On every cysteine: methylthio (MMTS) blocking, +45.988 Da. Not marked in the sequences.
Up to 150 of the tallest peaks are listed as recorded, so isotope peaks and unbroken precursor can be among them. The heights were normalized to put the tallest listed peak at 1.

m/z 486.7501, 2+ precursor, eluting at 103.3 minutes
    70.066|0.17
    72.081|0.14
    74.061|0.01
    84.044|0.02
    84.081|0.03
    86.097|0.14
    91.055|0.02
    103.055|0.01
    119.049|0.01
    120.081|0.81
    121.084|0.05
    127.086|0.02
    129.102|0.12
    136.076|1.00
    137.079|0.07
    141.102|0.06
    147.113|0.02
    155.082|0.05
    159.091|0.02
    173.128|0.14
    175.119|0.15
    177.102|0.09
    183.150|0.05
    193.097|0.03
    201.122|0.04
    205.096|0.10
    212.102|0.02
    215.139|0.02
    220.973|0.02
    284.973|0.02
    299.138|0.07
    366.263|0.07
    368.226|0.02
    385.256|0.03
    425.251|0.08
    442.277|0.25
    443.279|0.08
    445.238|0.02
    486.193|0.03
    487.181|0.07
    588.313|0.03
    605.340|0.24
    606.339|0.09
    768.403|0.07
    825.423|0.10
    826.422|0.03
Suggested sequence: FGYYGPLR
ID confidence: confident
PTMs: none; Elemental formula: C48H65N11O11; Theoretical neutral mass: 971.4865 Da; Precursor error: -0.9 ppm; Share of listed intensity explained: 77%; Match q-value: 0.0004; Species: Homo sapiens; Residues the ladder does not order: P6-L7
Interpreted peaks: y1 (175.119); y3 (385.256); y4 (442.277); y5 (605.340); y6 (768.403); y7 (825.423); b2 (205.096); y3-NH3 (368.226); y4-NH3 (425.251); y5-NH3 (588.313); a2 (177.102); internal GP-CO (127.086); internal GP (155.082); imm. P (70.066); imm. L/I (86.097); imm. F (120.081); imm. Y (136.076); imm. F iso1 (121.084); imm. Y iso1 (137.079); y4 iso1 (443.279); y5 iso1 (606.339); y7 iso1 (826.422)

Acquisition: Organism of origin: Homo sapiens. Sample details: material: nuclear extract of leukemia cells; treatment: anti-BRD4 pull-down; extract: BRD4 immunopurification, on-bead digest. Digestion was done with trypsin. The spectra come from Q Exactive, and fragmentation was by HCD.